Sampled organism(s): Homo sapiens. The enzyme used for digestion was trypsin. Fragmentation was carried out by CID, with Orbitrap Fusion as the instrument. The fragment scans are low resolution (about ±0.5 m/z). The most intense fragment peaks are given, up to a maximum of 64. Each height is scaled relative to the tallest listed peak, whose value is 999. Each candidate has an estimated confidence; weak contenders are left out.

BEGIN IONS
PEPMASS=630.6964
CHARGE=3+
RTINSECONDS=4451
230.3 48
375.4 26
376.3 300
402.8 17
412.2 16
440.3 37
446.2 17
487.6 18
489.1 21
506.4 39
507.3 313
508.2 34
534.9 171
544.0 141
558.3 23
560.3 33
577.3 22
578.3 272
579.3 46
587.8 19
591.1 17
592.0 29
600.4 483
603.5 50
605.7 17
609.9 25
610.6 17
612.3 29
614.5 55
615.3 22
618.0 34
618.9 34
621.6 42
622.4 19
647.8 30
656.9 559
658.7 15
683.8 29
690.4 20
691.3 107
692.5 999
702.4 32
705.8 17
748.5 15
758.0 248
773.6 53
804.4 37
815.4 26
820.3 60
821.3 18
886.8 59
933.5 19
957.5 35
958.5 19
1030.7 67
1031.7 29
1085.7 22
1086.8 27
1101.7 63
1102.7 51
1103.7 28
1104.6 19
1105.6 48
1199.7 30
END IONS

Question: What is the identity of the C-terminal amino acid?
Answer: K (lysine).

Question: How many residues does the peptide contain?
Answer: Residues: 13.

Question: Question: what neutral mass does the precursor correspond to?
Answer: (m/z − 1.00728) × 3 = 1889.067 Da.

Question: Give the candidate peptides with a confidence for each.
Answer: (tmt)-TDPASNTK(ac)LIAMK(tmt) 99%

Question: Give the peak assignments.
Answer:
ion	m/z
y1+	376.3
b2+	446.2
y2+	507.3
y2+ 13C	508.2
b8-H2O++	534.9
b8++	544.0
y3-H2O+	560.3
y3+	578.3
y3+ 13C	579.3
b9++	600.4
b10-H2O++	647.8
b10++	656.9
y4+	691.3
b11++	692.5
b12++	758.0
y5+	804.4
b6+	815.4
y6-NH3+	957.5
y6-NH3+ 13C	958.5
b9+	1199.7

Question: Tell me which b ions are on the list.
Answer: b2, b6, b8, b9, b10, b11 and b12.

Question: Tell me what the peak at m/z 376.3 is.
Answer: m/z 376.3 is y1+: the last residue (K), charge 1+.

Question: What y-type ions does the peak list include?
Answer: y1, y2, y3, y4 and y5.

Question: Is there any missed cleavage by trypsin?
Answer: Missed sites: 0.